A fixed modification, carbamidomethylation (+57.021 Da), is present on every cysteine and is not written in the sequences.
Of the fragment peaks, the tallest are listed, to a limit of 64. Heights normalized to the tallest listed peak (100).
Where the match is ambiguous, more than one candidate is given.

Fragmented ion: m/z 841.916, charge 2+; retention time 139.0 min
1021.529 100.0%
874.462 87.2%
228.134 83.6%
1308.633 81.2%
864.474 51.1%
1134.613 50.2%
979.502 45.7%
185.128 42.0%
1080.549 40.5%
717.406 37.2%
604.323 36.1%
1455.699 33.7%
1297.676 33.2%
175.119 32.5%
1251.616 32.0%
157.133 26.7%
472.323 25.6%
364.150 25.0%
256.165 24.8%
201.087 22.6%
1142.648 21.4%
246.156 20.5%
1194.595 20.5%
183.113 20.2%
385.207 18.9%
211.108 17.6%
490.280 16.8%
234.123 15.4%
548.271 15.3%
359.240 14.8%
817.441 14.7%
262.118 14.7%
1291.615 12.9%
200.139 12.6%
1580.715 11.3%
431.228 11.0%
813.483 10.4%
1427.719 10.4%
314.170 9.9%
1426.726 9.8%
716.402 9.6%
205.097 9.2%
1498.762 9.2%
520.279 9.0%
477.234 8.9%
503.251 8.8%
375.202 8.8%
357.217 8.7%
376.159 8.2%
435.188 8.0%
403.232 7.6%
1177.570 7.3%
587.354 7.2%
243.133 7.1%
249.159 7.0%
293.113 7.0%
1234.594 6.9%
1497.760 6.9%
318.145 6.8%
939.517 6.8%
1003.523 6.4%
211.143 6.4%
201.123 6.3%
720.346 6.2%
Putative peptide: LNFGGNTDFLNMLAR
Conf.: 99%
Lower-ranked matches: n/a
Mods: none
Bonds covered: 13 of 14
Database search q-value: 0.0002
Protein: Myo-inositol-1-phosphate synthase GAPDH-like domain-containing protein (aq_1763, O67641)
Location: 221-235
Species: Aquifex aeolicus
Neutral mass: 1681.817 Da
Termini: one end was not made by the enzyme
Stretches of unproven order: L1-N2
Matched peaks: 157.133: internal LA-CO | 175.119: y1 | 185.128: internal LA | 200.139: a2 | 205.097: internal FG | 211.108: b2-NH3 | 228.134: b2 | 234.123: internal NF-CO | 246.156: y2 | 262.118: internal NF | 359.240: y3 | 364.150: internal TDF | 375.202: b3 | 376.159: internal NFGG | 477.234: internal TDFL | 490.280: y4 | 604.323: y5 | 717.406: y6 | 864.474: y7 | 979.502: y8 | 1080.549: y9 | 1177.570: y10-NH3 | 1194.595: y10 | 1234.594: y11-NH3 | 1251.616: y11 | 1291.615: y12-NH3 | 1308.633: y12 | 1455.699: y13

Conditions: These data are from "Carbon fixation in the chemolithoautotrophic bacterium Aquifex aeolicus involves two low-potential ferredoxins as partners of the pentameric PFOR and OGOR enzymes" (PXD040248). Origin (species): Aquifex aeolicus. The sample: strain: VF5; material: cells; medium: SME mineral medium with thiosulfate under H2/CO2; time: late exponential phase; extract: total protein extract (5% SDS), S-Trap digestion. The peptides result from digestion with trypsin. Fragmentation by HCD; spectra measured on Q Exactive.